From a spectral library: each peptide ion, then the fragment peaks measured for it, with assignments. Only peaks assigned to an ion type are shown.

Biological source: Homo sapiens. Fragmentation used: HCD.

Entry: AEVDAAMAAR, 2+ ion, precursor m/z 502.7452
mass=705.338, height=100 y7
mass=201.088, height=83 b2
mass=173.093, height=72 a2
mass=804.407, height=67 y8
mass=590.311, height=65 y6
mass=519.273, height=41 y5
mass=175.120, height=30 y1
mass=448.236, height=27 y4
mass=102.055, height=18 Imm-E
mass=215.104, height=12 internal VD
mass=317.195, height=11 y3
mass=201.124, height=10 internal EV-CO
mass=258.110, height=9 internal DAA
mass=229.118, height=7 internal EV
mass=286.141, height=6 internal VDA
mass=187.109, height=5 internal VD-CO
mass=246.157, height=5 y2
mass=158.093, height=5 y1-NH3
mass=300.167, height=5 y3-NH3
mass=326.136, height=4 internal EVD-H2O
mass=915.437, height=4 y9-H2O
mass=187.072, height=4 internal DA
mass=415.185, height=3 b4
mass=211.109, height=3 internal EV-H2O
mass=344.146, height=3 internal EVD
mass=389.150, height=3 internal DAAM
mass=397.171, height=3 b4-H2O
mass=431.208, height=3 y4-NH3
mass=229.130, height=3 y2-NH3
mass=143.081, height=3 internal AA
mass=115.087, height=2 internal AA-CO
Conf.: 0.99

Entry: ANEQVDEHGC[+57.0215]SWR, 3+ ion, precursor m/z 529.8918
mass=665.286, height=100 y5
mass=401.677, height=56 y6^2+
mass=523.712, height=52 y8^2+
mass=573.247, height=44 y9^2+
mass=175.120, height=36 y1
mass=802.345, height=36 y6
mass=186.089, height=36 b2
mass=169.062, height=36 b2-NH3
mass=628.764, height=36 y10-NH3^2+
mass=110.072, height=35 Imm-H
mass=1046.416, height=32 y8
mass=457.192, height=31 y7-H2O^2+
mass=240.099, height=22 internal EQ-H2O
mass=692.791, height=21 y11-H2O^2+
mass=466.199, height=20 y7^2+
mass=628.271, height=16 y10-H2O^2+
mass=102.056, height=16 Imm-E
mass=448.233, height=15 y3
mass=315.131, height=15 b3
mass=931.387, height=15 y7
mass=608.265, height=15 y4
mass=258.110, height=15 internal EQ
mass=298.105, height=13 b3-NH3
mass=297.122, height=13 b3-H2O
mass=158.093, height=12 a2
mass=702.296, height=10 y11^2+ iso1
mass=1145.483, height=9 y9
mass=244.094, height=9 internal NE
mass=249.100, height=9 internal EH-H2O
mass=701.798, height=9 y11^2+
mass=267.110, height=9 internal EH
mass=101.072, height=8 Imm-Q
mass=564.241, height=8 y9-H2O^2+
mass=361.200, height=7 y2
Conf.: 0.99